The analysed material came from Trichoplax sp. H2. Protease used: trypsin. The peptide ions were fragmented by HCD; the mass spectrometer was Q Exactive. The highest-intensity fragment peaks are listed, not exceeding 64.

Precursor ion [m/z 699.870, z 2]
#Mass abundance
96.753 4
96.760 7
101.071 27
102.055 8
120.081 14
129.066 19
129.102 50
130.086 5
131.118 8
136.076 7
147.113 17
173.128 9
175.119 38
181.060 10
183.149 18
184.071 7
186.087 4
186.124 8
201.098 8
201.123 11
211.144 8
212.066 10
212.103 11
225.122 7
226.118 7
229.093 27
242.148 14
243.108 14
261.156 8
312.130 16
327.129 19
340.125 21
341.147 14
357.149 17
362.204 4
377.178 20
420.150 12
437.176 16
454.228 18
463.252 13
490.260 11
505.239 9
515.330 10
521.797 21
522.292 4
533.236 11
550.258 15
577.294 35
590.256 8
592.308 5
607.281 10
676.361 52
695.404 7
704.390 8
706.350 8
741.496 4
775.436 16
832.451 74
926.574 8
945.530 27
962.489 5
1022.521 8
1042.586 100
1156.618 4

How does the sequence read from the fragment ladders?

Precursor neutral mass is 1397.725 Da (m/z 699.870, charge state 2+).

Beginning at water plus a proton (19.018), read the y ions from the C-terminus:
y1 175.119: +156.101 = R
y3 377.178: +202.059 = a gap that could be A + M, or D + S
y4 490.260: +113.082 = L/I
y5 577.294: +87.034 = S
y6 676.361: +99.067 = V
y7 775.436: +99.075 = V
y8 832.451: +57.015 = G
y9 945.530: +113.079 = L/I
y10 1042.586: +97.056 = P
y11 1156.618: +114.032 = N
From: last y ion; to: whole peptide (MH+); difference: 242.11 = a gap that could be E + L/I, or N + Q

From a start of one proton (1.007), the b ions read from the N-terminal end:
b ion 129.066: +128.059 = a gap that could be Q, or A + G
b ion 243.108: +114.042 = N
b ion 357.149: +114.041 = N

The steps fix [128.059]NNPLGVVSL[202.059]R, where a mass stands for residues that they leave open. Mass does not tell L from I, so L stands for either.

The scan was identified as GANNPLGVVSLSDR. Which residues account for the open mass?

- GA: calculated 128.059, observed 128.059
- SD: calculated 202.059, observed 202.059
Whole peptide: calculated 1397.726 Da, measured 1397.725.

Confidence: 99%
Peaks accounted for: 101.071 a2; 129.066 b2; 173.128 int. SL-CO; 175.119 y1; 183.149 int. PL-CO; 186.087 int. AN; 201.098 int. NN-CO; 201.123 int. SL; 211.144 int. PL; 212.103 int. NP; 229.093 int. NN; 243.108 b3; 340.125 b4-NH3; 357.149 b4; 377.178 y3; 437.176 b5-NH3; 490.260 y4; 521.797 y10 2+; 550.258 b6-NH3; 577.294 y5; 607.281 b7-NH3; 676.361 y6; 706.350 b8-NH3; 775.436 y7; 832.451 y8; 945.530 y9; 1042.586 y10; 1156.618 y11